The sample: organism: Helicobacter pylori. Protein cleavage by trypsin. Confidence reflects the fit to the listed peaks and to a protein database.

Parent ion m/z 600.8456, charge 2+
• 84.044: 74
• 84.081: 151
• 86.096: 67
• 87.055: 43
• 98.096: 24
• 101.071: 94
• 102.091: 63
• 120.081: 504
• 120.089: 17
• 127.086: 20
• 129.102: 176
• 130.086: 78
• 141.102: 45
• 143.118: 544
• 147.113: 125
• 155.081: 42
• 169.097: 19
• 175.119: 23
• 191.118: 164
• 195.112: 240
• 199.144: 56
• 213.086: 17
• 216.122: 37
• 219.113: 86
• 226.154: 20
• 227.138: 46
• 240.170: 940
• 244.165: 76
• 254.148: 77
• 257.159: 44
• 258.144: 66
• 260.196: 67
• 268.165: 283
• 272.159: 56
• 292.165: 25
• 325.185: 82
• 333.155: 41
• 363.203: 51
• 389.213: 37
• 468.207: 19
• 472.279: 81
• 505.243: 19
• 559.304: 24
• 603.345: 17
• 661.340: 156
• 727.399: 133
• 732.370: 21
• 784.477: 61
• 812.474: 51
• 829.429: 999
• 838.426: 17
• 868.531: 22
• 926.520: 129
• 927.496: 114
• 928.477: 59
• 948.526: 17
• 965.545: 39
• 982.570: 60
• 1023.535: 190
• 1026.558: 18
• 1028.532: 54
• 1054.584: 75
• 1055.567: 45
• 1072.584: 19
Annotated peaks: 147.113 y1 +K, 389.213 y3 +NQ, 868.531 y7, 982.570 y8 +N, 219.113 b2 +FA, 333.155 b3 +N, 812.474 b7, 926.520 b8 +N, 1054.584 b9 +Q, 129.102 y1-H2O, 130.086 y1-NH3, 257.159 y2-H2O, 258.144 y2-NH3, 965.545 y8-NH3, 191.118 a2, 784.477 a7, 325.185 int. PLN, 84.044 imm(Q-NH3), 84.081 imm(K-NH3), 86.096 imm(L/I), 87.055 imm(N), 101.071 imm(Q), 120.081 imm(F)
Match: FANLRPLNQK (50%); else FANLRPINQK (50%)
Precursor neutral mass: 1199.677 Da